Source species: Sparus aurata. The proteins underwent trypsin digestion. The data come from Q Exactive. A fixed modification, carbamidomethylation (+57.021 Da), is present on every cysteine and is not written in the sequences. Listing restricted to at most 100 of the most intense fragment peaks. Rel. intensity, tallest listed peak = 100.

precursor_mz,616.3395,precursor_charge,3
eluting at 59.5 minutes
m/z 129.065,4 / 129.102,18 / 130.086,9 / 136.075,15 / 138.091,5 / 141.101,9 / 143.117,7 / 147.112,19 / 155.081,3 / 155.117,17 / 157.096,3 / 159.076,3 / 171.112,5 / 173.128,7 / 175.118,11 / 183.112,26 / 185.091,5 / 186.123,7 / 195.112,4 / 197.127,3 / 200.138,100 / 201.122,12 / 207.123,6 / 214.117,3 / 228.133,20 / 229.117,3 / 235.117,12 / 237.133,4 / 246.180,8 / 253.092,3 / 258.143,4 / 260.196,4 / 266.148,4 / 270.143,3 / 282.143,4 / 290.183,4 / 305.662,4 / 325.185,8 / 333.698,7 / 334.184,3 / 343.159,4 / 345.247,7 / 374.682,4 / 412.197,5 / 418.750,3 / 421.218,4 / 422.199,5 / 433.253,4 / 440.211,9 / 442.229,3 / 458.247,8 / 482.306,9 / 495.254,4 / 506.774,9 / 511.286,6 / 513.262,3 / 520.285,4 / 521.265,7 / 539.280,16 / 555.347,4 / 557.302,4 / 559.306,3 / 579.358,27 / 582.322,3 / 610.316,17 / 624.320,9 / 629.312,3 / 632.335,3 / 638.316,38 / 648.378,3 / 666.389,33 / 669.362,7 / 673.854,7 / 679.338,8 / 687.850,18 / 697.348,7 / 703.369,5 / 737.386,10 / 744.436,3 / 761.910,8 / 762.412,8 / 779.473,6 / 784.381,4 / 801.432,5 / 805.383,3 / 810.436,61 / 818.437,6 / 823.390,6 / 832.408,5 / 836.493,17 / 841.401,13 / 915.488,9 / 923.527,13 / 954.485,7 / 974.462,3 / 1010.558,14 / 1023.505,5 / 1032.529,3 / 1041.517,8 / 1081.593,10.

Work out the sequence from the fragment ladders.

The precursor at m/z 616.3395 with charge 3+ has a neutral mass of 1845.997 Da.

y ions in order from the C-terminus, measured from water plus a proton (19.018):
y1 147.112: +128.094 = K
y2 246.180: +99.068 = V
y3 345.247: +99.067 = V
y4 482.306: +137.059 = H
y5 579.358: +97.052 = P
y6 666.389: +87.031 = S
y7 779.473: +113.084 = L/I
y8 836.493: +57.020 = G
y9 923.527: +87.034 = S
y10 1010.558: +87.031 = S
y11 1081.593: +71.035 = A
From the end of the y ladder to the whole peptide (MH+): 765.41 = a stretch that the mass alone does not identify

b ions in order from the N-terminus, measured from a proton (1.007):
b2 228.133: +227.126 = a gap that could be A + R, or L/I + N, or Q + V
b3 325.185: +97.052 = P

Given the precursor mass, the b ion at 325.185 and the y ion at 1081.593 break bonds that are 441.23 apart: a stretch that the mass alone does not identify

Reading, N- to C-terminus: [227.126 Da]P[441.23 Da]ASSGLSPHVVK (unresolved stretches are given as masses). Each L may be isoleucine.

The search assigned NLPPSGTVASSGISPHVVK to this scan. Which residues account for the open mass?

227.126 = NL (calculated 227.127)
441.23 = PSGTV (calculated 441.222)
Calculated mass 1845.995 Da; observed 1845.997 Da.

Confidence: 99%
Fragment matches: [(147.112, "y1"), (246.180, "y2"), (345.247, "y3"), (173.128, "y3++"), (482.306, "y4"), (579.358, "y5"), (290.183, "y5++"), (666.389, "y6"), (333.698, "y6++"), (779.473, "y7"), (836.493, "y8"), (418.750, "y8++"), (923.527, "y9"), (1010.558, "y10"), (1081.593, "y11"), (761.910, "y16++"), (810.436, "y17++"), (228.133, "b2"), (325.185, "b3"), (129.102, "y1-H2O"), (130.086, "y1-NH3"), (648.378, "y6-H2O"), (582.322, "y12-NH3++"), (801.432, "y17-H2O++"), (200.138, "a2"), (143.117, "VA-CO internal"), (157.096, "PS-CO internal"), (159.076, "GT internal"), (171.112, "VA internal"), (183.112, "TV-H2O internal"), (185.091, "PS internal"), (195.112, "PP internal"), (201.122, "TV internal"), (207.123, "PH-CO internal"), (235.117, "PH internal"), (237.133, "HV internal"), (258.143, "GTV internal"), (282.143, "PPS internal"), (334.184, "PHV internal"), (343.159, "PSGT internal"), (421.218, "SPHV internal"), (433.253, "PHVV internal"), (440.211, "PPSGT internal"), (442.229, "PSGTV internal"), (513.262, "PSGTVA internal"), (539.280, "PPSGTV internal"), (762.412, "y16++ isotope")]